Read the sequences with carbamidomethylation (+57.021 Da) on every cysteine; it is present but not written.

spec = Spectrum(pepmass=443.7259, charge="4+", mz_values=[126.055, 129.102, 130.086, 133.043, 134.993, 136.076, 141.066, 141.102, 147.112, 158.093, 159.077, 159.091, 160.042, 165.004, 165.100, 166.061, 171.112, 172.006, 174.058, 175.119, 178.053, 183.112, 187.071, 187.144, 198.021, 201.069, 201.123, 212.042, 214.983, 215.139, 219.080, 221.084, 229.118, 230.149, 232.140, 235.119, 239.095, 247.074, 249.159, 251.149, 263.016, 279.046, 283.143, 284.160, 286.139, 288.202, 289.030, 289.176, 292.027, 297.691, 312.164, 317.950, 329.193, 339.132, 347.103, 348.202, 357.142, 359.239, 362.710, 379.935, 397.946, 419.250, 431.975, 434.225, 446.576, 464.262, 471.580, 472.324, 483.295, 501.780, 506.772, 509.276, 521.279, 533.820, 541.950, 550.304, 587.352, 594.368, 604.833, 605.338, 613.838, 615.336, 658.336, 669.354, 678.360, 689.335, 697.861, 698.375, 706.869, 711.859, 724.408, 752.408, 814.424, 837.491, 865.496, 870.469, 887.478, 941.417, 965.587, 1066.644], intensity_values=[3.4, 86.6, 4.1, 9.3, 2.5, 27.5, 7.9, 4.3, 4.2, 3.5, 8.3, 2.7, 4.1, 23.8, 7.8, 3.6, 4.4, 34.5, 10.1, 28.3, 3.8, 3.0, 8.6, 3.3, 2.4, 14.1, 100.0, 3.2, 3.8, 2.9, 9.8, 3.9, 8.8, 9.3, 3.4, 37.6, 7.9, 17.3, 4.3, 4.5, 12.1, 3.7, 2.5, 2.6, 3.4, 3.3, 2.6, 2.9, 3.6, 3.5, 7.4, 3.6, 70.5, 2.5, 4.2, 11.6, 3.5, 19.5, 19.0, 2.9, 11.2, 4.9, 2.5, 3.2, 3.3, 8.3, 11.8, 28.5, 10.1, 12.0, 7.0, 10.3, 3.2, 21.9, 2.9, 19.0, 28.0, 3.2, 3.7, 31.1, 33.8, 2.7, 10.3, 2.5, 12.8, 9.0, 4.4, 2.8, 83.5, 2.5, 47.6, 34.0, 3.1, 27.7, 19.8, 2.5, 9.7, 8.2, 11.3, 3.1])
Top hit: MDLGECTKIHDLALR - high
PTMs: only the fixed ones
Elemental formula: C74H126N22O24S2
Precursor error: -0.7 ppm
Share of listed intensity explained: 36%
Bonds covered: 13 of 14
From protein: Putative RNA-binding protein Luc7-like 1 (LUC7L, Q9NQ29)
Residues: 54-68
Taxon: Homo sapiens
Measured neutral mass: 1770.874 Da
Annotated peaks: 133.043 is imm. C(cam), 158.093 is y1-NH3+, 175.119 is y1+, 219.080 is a2+, 247.074 is b2+, 286.139 is int DLG, 288.202 is y2+, 347.103 is int GEC, 359.239 is y3+, 362.710 is y6++, 419.250 is y7++, 471.580 is y12+++, 472.324 is y4+, 483.295 is y8++, 509.276 is y13+++, 533.820 is y9++, 587.352 is y5+, 604.833 is y10-H2O++, 613.838 is y10++, 669.354 is y11-H2O++, 678.360 is y11++, 697.861 is y12-H2O++, 706.869 is y12++, 724.408 is y6+, 837.491 is y7+, 965.587 is y8+, 1066.644 is y9+

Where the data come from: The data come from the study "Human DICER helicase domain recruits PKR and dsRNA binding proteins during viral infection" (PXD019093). Species of origin: Homo sapiens. Instrument: Q Exactive.